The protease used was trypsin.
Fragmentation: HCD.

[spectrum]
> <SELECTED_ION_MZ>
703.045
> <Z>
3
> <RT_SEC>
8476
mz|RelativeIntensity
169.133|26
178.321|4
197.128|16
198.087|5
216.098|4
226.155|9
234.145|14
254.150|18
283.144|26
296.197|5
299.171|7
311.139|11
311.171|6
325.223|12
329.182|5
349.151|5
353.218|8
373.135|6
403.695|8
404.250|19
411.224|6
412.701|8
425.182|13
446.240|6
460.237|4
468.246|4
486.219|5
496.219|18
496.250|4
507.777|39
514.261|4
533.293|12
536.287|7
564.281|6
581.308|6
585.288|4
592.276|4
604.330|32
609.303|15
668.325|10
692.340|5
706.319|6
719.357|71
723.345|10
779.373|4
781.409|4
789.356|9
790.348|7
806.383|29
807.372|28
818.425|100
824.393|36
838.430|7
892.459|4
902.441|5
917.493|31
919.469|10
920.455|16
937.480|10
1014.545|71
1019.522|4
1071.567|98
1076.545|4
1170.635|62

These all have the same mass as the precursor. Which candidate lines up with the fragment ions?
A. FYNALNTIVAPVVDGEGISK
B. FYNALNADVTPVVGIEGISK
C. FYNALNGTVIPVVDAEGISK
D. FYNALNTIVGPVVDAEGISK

The answer is D. Count the b and y ions that match: 13 for A, 8 for B, 14 for C and 19 for D.

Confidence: 0.90
Marked peaks:
  234.145 y2
  404.250 y4
  533.293 y5
  604.330 y6
  719.357 y7
  818.425 y8
  917.493 y9
  1014.545 y10
  507.777 y10²⁺
  1071.567 y11
  536.287 y11²⁺
  1170.635 y12
  311.139 b2
  425.182 b3
  496.219 b4
  609.303 b5
  723.345 b6
  824.393 b7
  937.480 b8
  592.276 b5-NH3
  706.319 b6-NH3
  806.383 b7-H2O
  807.372 b7-NH3
  919.469 b8-H2O
  920.455 b8-NH3
  1019.522 b9-NH3
  1076.545 b10-NH3
  283.144 a2
  581.308 a5
  169.133 internal PV-CO
  197.128 internal PV
  198.087 internal NT-H2O
  216.098 internal NT
  254.150 internal VGP
  296.197 internal PVV
  299.171 internal NAL
  311.171 internal LNT-H2O
  329.182 internal LNT
  349.151 internal YNA
  353.218 internal VGPV
  373.135 internal DAEG
  411.224 internal PVVD